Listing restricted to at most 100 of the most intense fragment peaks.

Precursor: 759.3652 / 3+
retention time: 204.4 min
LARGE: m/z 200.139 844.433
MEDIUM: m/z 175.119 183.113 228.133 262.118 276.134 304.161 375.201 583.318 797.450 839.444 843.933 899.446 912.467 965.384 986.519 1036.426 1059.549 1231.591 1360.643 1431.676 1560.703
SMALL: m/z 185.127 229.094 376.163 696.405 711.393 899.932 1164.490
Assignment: NLFNNLEAEGDFDTLGLEHK (near certain, 99%)
PTMs: none | Chemical formula: C100H150N26O35 | Theoretical neutral mass: 2275.0757 Da | Share of listed intensity explained: 60% | Cleavages seen: 11 of 19 | Neutral mass: 2275.074 Da
Fragment annotation: a_2 200.139 | y_11 1231.591 | b_2 228.133 | y_5 583.318 | y_13 1431.676 | y_7 797.450 | y_8 912.467 | b_3 375.201 | y_12 1360.643 | internal FN 262.118 | y_14 1560.703 | y_9 1059.549 | internal NN 229.094 | y_6 696.405 | internal FNN 376.163

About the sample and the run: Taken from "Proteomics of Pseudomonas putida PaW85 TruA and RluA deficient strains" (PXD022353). Sample: Pseudomonas putida KT2440. The study asks how loss of the tRNA pseudouridine synthases TruA or RluA changes the proteome of Pseudomonas putida, in relation to an elevated mutation frequency. Wild-type, truA deletion and rluA deletion strains were grown in three independent cultures each to mid-log phase and compared by label-free whole-cell proteomics. Sample conditions: strain: PaW85 (KT2440 isogenic); material: whole cells; genotype: wild type; medium: M9 glucose + casamino acids; time: mid-log phase. Proteolysis was carried out with trypsin. MS used: LTQ Orbitrap XL.